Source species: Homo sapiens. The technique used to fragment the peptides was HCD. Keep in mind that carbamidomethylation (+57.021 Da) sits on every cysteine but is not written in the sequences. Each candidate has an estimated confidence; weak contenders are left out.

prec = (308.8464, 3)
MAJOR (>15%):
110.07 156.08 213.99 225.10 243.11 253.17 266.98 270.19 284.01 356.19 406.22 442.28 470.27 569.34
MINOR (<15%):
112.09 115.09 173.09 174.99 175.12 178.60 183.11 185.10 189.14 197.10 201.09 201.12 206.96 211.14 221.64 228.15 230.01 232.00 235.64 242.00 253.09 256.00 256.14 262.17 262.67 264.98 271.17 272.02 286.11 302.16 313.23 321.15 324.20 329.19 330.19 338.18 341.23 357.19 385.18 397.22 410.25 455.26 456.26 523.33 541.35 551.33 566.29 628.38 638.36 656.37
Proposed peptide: IRAEVLSH
Probability: 0.99
Close rivals: nothing close
Modified residues: none; Chemical formula: C40H69N13O12; Mass error: -1.6 ppm; Share of listed intensity explained: 72%; Bonds covered: 7 of 7; Precursor neutral mass: 923.517 Da
Annotated peaks:
110.07  immonium H
112.09  immonium R-NH3
156.08  y1
173.09  int. AE-CO
178.60  y3++
183.11  int. LS-H2O
201.09  int. AE
201.12  int. LS
225.10  y2-H2O
228.15  int. RA
235.64  b4++
243.11  y2
253.17  b2-NH3
270.19  b2
313.23  a3
324.20  b3-NH3
338.18  y3-H2O
341.23  b3
356.19  y3
357.19  int. RAE
397.22  y7-H2O++
406.22  y7++
442.28  a4
455.26  y4
456.26  int. RAEV
470.27  b4
541.35  a5
551.33  b5-H2O
566.29  y5-H2O
569.34  b5